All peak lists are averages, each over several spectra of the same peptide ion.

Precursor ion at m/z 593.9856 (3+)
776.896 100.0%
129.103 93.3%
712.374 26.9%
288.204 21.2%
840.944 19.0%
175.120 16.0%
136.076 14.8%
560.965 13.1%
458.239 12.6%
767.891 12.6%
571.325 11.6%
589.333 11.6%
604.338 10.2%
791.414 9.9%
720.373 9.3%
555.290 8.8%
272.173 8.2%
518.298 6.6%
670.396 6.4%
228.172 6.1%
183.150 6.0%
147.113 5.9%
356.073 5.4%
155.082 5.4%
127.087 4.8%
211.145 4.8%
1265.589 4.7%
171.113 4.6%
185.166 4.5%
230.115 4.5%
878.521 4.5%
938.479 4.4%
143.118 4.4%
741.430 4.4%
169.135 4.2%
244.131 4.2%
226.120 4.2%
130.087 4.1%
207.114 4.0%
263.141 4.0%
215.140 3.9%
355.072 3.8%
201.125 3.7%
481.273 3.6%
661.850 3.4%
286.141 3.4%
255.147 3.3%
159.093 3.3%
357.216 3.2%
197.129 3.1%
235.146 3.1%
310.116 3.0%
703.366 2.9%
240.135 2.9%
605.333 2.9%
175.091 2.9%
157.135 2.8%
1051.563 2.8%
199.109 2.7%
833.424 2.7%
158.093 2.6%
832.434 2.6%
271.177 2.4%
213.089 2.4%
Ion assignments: y1 +R 175.120 | y2 +L 288.204 | y4 +TE 518.298 | y5 +A 589.333 | y6 +M 720.373 | y7 +A 791.414 | y8 +F 938.479 | y9 +L 1051.563 | y10^2 +R 604.338 | y11^2 +D 661.850 | y12^2 +T 712.374 | y13^2 +E 776.896 | y14^2 +K 840.944 | y14^3 560.965 | b2 +VK 228.172 | b3 +E 357.216 | y1-NH3 158.093 | y2-NH3 271.177 | y5-H2O 571.325 | y13-H2O^2 767.891 | y14-NH3^2 832.434 | b2-NH3 211.145
Shortlist: {"VKETDRLFAMATELR": "secure"}
Modifications: none
Formula: C77H130N22O24S
Calculated mass: 1778.9349 Da
Source protein: 3-phosphoshikimate 1-carboxyvinyltransferase (aroA, P0A6D3)
Residues the ladder does not order: T12-E13

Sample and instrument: Sample species: Escherichia coli. These are HCD spectra.